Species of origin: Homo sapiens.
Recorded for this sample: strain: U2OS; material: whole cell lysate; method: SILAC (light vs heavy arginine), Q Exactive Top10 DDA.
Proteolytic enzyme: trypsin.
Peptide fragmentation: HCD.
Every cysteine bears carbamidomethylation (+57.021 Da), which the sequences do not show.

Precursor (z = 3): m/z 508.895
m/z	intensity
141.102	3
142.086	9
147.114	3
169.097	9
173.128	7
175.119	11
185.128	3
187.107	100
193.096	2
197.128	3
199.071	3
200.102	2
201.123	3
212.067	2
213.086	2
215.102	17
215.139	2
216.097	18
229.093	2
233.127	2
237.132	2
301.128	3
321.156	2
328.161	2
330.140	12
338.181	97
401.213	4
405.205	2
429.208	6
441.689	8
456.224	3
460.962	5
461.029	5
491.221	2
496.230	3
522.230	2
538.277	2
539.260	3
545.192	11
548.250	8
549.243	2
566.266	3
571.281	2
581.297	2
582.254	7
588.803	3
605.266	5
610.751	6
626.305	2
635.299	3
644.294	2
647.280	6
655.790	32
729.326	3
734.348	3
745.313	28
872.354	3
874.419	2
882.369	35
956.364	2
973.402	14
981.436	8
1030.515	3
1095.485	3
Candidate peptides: {"DVTNNVHYEN[+0.9840]YR": "confident"}
Calculated monoisotopic mass: 1523.6641 Da | Backbone bonds with an ion: 9 of 11 | Protein's organism: Homo sapiens | Measured neutral mass: 1523.663 Da | Order taken from the database: D1-V2, E9-N10
Annotation:
- 173.128: int VT-CO
- 175.119: y1
- 187.107: a2
- 201.123: int VT
- 215.102: b2
- 216.097: int TN
- 229.093: int NN
- 237.132: int VH
- 301.128: int HY
- 321.156: y2-NH3
- 328.161: int NNV
- 330.140: int TNN
- 338.181: y2
- 429.208: int VTNN
- 441.689: y6++
- 491.221: y7++
- 548.250: y8++
- 582.254: y4
- 605.266: y9++
- 647.280: y10-NH3++
- 655.790: y10++
- 745.313: y5
- 882.369: y6
- 981.436: y7
- 1095.485: y8